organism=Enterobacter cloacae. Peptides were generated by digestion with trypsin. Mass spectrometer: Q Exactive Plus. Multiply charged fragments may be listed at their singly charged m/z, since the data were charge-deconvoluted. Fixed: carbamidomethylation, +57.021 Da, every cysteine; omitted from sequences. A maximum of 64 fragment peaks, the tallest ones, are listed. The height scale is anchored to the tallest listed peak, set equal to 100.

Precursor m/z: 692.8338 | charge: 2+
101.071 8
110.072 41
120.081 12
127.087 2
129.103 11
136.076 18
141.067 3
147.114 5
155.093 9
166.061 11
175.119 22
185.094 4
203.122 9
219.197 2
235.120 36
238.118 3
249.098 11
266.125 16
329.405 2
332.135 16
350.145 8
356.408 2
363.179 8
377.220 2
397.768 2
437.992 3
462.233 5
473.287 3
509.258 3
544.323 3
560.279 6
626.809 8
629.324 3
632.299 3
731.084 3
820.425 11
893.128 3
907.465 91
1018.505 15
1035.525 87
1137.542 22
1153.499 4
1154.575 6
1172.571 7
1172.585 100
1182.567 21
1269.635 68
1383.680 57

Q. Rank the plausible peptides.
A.
* DPHQSEFAQAVR (prob. 0.99)

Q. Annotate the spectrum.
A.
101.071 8 immonium Q
110.072 41 immonium H
120.081 12 immonium F
127.087 2 ?
129.103 11 ?
136.076 18 ?
141.067 3 ?
147.114 5 ?
155.093 9 ?
166.061 11 ?
175.119 22 y1
185.094 4 a2
203.122 9 ?
219.197 2 ?
235.120 36 PH internal
238.118 3 ?
249.098 11 ?
266.125 16 HQ internal
329.405 2 ?
332.135 16 b3-H2O
350.145 8 b3
356.408 2 ?
363.179 8 PHQ internal
377.220 2 ?
397.768 2 ?
437.992 3 ?
462.233 5 ?
473.287 3 y4
509.258 3 y9-H2O^2+
544.323 3 y5
560.279 6 ?
626.809 8 y11-NH3^2+
629.324 3 ?
632.299 3 ?
731.084 3 ?
820.425 11 y7
893.128 3 ?
907.465 91 y8
1018.505 15 y9-NH3
1035.525 87 y9
1137.542 22 ?
1153.499 4 ?
1154.575 6 y10-H2O
1172.571 7 ?
1172.585 100 y10
1182.567 21 ?
1269.635 68 y11
1383.680 57 ?

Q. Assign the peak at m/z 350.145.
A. That peak, m/z 350.145, is b3: the first 3 residues (DPH), charge 1+.

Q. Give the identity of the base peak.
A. The annotation at m/z 1172.585 is y10, which stands for the last 10 residues (HQSEFAQAVR), charge 1+.

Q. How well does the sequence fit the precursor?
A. theoretical_mz=692.8338; error=-0.1 ppm.